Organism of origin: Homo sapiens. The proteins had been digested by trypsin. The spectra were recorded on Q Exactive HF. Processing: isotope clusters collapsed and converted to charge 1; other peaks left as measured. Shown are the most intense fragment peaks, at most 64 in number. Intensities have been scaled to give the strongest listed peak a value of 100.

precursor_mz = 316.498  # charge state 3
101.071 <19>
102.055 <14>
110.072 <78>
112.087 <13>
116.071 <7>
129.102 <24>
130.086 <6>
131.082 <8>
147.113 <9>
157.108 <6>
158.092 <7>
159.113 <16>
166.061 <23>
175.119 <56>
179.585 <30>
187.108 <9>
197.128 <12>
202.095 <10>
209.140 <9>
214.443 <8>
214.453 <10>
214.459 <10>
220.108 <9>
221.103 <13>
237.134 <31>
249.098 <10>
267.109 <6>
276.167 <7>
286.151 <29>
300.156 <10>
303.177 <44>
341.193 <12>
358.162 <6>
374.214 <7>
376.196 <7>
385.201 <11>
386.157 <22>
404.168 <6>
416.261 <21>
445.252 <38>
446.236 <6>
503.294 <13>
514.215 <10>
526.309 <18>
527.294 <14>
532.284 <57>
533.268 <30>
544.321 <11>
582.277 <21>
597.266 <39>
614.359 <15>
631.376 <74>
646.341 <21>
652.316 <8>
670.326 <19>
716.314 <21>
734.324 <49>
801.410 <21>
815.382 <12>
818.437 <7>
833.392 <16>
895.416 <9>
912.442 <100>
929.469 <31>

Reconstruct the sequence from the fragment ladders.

The precursor m/z of 316.498 at charge 3+ translates to a neutral mass of 946.472 Da.

y ions: C-terminus first, starting mass water plus a proton (19.018):
y1 175.119: +156.101 = R
y2 303.177: +128.058 = Q
y3 416.261: +113.084 = L/I
y4 544.321: +128.060 = Q
y6 818.437: +274.116 = a mass that would fit H + H
From the last y ion to the intact peptide (MH+): 129.04 = E

Start at 1.007 (a proton) and follow the b series from the N-terminus:
b2 267.109: +266.102 = possibly E + H
b3 404.168: +137.059 = H

b 267.109 plus y 818.437 differs from the neutral mass plus two protons by 137.06 = H

The assignment is EHHQLQR, and calculation gives its mass as 946.473 Da. Note that the steps do not separate L from I.

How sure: very high
What each peak is:
- Q immonium, 101.071
- a1, 102.055
- H immonium, 110.072
- R-NH3 immonium, 112.087
- y1-H2O, 157.108
- y1-NH3, 158.092
- y1, 175.119
- b2-H2O, 249.098
- b2, 267.109
- y2-NH3, 286.151
- y2, 303.177
- y5^2, 341.193
- b3-H2O, 386.157
- b3, 404.168
- y3, 416.261
- b4-H2O, 514.215
- y4-H2O, 526.309
- y4-NH3, 527.294
- y4, 544.321
- y6-NH3, 801.410
- y6, 818.437